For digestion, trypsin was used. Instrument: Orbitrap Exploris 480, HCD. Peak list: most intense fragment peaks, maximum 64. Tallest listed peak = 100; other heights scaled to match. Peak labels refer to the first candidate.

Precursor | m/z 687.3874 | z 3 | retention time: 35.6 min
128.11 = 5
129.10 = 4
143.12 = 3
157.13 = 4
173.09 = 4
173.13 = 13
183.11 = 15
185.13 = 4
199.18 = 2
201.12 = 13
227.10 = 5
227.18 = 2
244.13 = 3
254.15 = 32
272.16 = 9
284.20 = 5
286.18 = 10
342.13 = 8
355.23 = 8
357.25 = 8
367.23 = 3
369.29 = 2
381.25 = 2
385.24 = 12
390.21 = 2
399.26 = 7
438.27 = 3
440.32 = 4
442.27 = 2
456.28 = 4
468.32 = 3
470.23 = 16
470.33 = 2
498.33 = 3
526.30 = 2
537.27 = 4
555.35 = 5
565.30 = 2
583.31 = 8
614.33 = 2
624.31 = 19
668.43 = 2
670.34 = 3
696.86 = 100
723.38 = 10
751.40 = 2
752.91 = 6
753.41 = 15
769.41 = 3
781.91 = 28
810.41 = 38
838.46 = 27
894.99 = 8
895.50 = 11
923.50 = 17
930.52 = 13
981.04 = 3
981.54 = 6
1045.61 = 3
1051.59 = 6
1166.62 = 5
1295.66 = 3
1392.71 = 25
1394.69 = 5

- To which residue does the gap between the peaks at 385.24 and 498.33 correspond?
  The two peaks differ by 113.09; this matches leucine or isoleucine (L/I), residue mass 113.08.

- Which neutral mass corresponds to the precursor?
  Taking the proton mass 1.00728 off the m/z and then multiplying by 3 gives 2059.140 Da.

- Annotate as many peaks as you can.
  390.21 (y3 +QSR), 624.31 (y5 +SF), 723.38 (y6 +V), 810.41 (y7 +S), 923.50 (y8 +I), 1051.59 (y9 +K), 526.30 (y9(2+)), 1166.62 (y10 +D), 1295.66 (y11 +E), 1392.71 (y12 +P), 696.86 (y12(2+)), 753.41 (y13(2+) +I), 781.91 (y14(2+) +G), 838.46 (y15(2+) +L), 894.99 (y16(2+) +L), 930.52 (y17(2+) +A), 981.04 (y18(2+) +T), 201.12 (b2 +VT), 272.16 (b3 +A), 385.24 (b4 +L), 498.33 (b5 +L), 555.35 (b6 +G), 668.43 (b7 +I), 183.11 (b2-H2O), 254.15 (b3-H2O), 367.23 (b4-H2O), 173.13 (a2), 357.25 (a4), 157.13 (internal AL-CO), 173.09 (internal TA), 185.13 (internal AL), 199.18 (internal LL-CO), 227.10 (internal PE), 227.18 (internal LL), 244.13 (internal DK), 284.20 (internal LLG), 286.18 (internal TAL), 342.13 (internal PED), 355.23 (internal ALLG), 381.25 (internal LGIP), 399.26 (internal TALL), 470.23 (internal PEDK), 583.31 (internal PEDKI), 670.34 (internal PEDKIS), 895.50 (y16(2+) isotope), 981.54 (y18(2+) isotope)

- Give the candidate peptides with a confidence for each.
  - VTALLGIPEDKISVSFQSR (0.99)

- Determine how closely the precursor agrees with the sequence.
  The computed m/z is 687.3844; the error is therefore +4.4 ppm.

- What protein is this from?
  Ferrochelatase (hemH, F0R9N5, Cellulophaga lytica), residues 234 to 252.

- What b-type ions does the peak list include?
  b2, b3, b4, b5, b6 and b7.

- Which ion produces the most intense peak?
  It is y12(2+) at m/z 696.86: the last 12 residues (PEDKISVSFQSR), charge 2+.